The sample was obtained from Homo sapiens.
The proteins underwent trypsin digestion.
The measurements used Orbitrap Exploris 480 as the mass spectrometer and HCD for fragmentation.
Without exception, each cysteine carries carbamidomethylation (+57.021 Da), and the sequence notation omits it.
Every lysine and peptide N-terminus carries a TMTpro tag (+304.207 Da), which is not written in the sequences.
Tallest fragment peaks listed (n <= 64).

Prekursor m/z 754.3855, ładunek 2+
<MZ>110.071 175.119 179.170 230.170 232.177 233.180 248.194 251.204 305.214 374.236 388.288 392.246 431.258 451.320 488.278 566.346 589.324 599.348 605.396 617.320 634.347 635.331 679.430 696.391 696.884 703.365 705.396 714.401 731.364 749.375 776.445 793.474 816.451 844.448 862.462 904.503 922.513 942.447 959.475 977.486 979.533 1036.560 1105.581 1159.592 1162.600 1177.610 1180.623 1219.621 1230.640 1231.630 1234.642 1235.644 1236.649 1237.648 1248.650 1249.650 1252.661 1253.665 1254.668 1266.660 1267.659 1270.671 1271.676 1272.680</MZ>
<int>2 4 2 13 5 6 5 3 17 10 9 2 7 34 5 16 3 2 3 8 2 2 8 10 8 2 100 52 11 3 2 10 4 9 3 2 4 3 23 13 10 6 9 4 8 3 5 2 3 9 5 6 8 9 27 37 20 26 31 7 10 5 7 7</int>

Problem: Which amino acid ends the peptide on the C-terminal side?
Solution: That is lysine (K).

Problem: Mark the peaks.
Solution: {"precursor-H3PO4++": 705.396, "y1+": 451.320, "b6-H3PO4+": 959.475, "cleaved tag": 305.214, "y2+": 566.346, "b4-H3PO4+": 731.364, "y4+": 793.474, "b5-H3PO4+": 844.448, "y3+": 679.430, "b3-H3PO4+": 617.320, "y6+": 1036.560, "b2-H3PO4+": 488.278, "y5+": 922.513, "y5-H2O+": 904.503, "y4-NH3+": 776.445}

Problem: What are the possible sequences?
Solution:
#1 S[+79.9663]NENLDK (prob. 99%)

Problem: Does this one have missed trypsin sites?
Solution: Missed sites: 0.

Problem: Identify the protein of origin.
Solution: UAP56-interacting factor (FYTTD1, Q96QD9), residues 23 to 29.